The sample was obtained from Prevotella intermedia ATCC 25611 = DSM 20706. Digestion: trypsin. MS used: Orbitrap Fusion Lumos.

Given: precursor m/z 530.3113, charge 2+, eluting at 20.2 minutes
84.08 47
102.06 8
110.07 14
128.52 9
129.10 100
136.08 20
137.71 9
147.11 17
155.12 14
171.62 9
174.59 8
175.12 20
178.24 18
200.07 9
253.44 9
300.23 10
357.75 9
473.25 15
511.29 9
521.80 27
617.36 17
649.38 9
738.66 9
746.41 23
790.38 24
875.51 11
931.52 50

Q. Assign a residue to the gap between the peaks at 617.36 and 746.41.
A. A difference of 129.05 is observed; it matches glutamate (E), residue mass 129.04.

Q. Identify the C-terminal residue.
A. The residue is arginine (R).

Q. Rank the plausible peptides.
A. {"KGKEESLLR": "near certain"}

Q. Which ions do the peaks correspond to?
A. 84.08 is K-NH3 immonium, 102.06 is E immonium, 175.12 is y1, 521.80 is parent-NH3^2, 617.36 is y5, 746.41 is y6, 931.52 is y8